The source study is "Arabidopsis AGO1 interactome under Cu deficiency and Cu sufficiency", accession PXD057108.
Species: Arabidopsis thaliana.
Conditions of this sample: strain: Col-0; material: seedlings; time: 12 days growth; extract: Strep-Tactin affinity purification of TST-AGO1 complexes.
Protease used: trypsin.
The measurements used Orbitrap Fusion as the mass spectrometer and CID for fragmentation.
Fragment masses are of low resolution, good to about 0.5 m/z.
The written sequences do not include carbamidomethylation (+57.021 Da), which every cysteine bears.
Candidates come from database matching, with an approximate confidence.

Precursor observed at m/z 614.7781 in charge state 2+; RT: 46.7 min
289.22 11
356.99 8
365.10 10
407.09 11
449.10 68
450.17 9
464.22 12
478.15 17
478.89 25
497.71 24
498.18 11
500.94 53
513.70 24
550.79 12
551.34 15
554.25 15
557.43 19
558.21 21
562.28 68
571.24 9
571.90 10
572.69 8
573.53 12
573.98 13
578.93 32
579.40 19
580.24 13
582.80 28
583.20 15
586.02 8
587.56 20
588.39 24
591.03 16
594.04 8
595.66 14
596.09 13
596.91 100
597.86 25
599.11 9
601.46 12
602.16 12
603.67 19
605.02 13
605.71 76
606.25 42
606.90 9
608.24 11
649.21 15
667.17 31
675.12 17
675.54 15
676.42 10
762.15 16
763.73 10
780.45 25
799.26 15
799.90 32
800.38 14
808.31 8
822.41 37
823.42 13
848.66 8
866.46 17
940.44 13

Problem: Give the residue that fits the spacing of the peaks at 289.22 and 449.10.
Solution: Difference 159.88, in line with cysteine (C) with carbamidomethylation (residue mass 160.03).

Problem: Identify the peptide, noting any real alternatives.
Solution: SDGM[+15.9949]FLLCGGR 99%

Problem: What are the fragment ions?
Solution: 605.71 (p-H2O++), 562.28 (y5), 449.10 (y4), 822.41 (y7), 667.17 (b6), 780.45 (b7), 513.70 (y9++), 675.12 (y6), 554.25 (b5), 649.21 (b6-H2O), 940.44 (b8), 823.42 (y7 isotope), 407.09 (b4), 289.22 (y3), 571.24 (y10++), 450.17 (y4 isotope)

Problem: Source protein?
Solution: Serine/threonine-protein phosphatase BSL1 (BSL1, Q8L7U5), residues 214 to 224; the same sequence is also encoded elsewhere (other genes: 2).

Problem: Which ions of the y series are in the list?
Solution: y3, y4, y5, y6, y7, y9 and y10.

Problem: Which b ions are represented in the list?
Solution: b4, b5, b6, b7 and b8.